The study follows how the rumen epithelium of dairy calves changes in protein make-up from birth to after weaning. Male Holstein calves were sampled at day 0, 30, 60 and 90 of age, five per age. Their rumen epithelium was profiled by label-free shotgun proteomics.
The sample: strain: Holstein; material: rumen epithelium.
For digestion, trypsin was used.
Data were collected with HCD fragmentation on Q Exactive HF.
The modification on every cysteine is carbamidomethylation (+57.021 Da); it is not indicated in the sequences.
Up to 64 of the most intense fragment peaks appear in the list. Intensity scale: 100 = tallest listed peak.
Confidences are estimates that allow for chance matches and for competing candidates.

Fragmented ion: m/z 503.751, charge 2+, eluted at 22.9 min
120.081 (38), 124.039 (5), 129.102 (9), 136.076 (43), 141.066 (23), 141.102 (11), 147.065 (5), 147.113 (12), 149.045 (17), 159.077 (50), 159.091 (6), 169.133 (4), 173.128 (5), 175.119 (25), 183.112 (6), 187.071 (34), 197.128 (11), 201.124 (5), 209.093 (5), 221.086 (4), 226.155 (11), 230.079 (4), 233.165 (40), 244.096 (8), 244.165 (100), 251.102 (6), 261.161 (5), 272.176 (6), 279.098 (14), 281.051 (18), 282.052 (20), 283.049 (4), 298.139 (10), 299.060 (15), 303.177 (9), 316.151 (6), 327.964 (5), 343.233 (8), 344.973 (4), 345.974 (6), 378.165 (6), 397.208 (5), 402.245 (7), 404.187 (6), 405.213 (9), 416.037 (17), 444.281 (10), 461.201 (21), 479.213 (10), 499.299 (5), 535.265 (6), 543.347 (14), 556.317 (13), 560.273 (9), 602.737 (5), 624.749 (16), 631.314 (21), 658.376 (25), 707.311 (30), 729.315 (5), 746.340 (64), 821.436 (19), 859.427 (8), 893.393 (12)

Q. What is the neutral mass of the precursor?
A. 1005.487 Da, the result of (m/z minus 1.00728) times 2.

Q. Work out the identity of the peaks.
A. y1 +R (175.12), y3 +ND (404.19), y5 +NL (631.31), y6 +D (746.34), y7 +I (859.43), b2 +FI (261.16), y6-NH3 (729.32), a2 (233.17), imm F (120.08)

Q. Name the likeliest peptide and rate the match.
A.
- FIDNLNDR - 99%

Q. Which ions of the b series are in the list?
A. b2.

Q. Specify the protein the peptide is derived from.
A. Collagen alpha-1(VI) chain (COL6A1, E1BI98), residues 69 to 76.

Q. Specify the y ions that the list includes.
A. y1, y3, y5, y6 and y7.

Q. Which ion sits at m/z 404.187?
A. The ion at m/z 404.187 is y3, corresponding to the last 3 residues (NDR), charge 1+.